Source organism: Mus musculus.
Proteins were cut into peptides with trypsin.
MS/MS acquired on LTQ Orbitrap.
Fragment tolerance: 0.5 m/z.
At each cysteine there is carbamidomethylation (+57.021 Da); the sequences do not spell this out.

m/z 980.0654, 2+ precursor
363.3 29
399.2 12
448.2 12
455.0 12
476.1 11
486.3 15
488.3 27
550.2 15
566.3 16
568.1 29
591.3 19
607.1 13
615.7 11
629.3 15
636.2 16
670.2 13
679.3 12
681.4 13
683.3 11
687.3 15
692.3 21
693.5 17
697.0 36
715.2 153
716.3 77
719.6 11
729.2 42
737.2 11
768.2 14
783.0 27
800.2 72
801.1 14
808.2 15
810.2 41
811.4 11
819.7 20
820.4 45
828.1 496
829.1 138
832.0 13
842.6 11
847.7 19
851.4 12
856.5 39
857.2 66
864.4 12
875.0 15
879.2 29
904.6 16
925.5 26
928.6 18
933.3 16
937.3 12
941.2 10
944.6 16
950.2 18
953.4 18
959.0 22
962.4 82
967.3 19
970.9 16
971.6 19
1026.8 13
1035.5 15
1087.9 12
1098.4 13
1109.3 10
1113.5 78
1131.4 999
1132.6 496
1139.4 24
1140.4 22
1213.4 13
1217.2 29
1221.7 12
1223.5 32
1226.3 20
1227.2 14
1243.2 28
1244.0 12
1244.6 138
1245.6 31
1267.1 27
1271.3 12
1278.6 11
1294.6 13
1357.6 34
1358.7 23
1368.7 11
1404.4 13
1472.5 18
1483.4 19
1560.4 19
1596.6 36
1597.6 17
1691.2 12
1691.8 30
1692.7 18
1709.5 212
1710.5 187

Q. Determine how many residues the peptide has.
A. 17 residues in total.

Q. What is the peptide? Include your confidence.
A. {"LVMEELLPTLQTDLLPK[+6.0201]": "99%"}

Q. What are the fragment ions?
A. 1131.4 y10, 1132.6 y10 13C, 828.1 b7, 1709.5 b15, 1710.5 b15 13C, 715.2 b6, 1244.6 y11, 829.1 b7 13C, 1113.5 y10-H2O, 716.3 b6 13C, 800.2 a7, 820.4 y7, 810.2 b7-H2O, 697.0 b6-H2O, 1596.6 b14, 1357.6 y12, 1245.6 y11 13C, 1691.8 b15-H2O, 363.3 y3, 925.5 b8, 1139.4 b10, 1358.7 y12 13C, 1140.4 b10 13C, 692.3 y6, 1597.6 b14 13C

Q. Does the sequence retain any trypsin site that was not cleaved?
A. The peptide contains none.